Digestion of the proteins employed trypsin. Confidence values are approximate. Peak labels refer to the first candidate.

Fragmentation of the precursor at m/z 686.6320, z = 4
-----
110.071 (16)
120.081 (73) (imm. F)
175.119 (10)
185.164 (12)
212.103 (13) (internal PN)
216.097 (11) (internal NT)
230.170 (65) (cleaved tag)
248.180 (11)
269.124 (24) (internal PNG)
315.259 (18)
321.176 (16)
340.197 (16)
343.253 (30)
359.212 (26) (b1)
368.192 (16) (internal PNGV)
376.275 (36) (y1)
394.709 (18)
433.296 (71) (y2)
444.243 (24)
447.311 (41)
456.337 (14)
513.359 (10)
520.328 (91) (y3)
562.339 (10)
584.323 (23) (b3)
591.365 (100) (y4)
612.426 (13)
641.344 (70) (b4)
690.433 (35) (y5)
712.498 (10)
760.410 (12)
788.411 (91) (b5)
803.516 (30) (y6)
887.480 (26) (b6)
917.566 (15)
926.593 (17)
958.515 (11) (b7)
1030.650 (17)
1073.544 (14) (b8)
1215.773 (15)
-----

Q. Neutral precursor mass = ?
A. A neutral mass of 2742.499 Da follows from (m/z − 1.00728) × 4.

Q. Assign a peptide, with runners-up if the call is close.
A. [TMT6plex]-EPQGFVADATINTPNGVLVASGK[TMT6plex]
Confidence: very high
Alternative assignments: nothing close

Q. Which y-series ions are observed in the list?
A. y1, y2, y3, y4, y5 and y6.

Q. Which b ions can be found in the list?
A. b1, b3, b4, b5, b6, b7 and b8.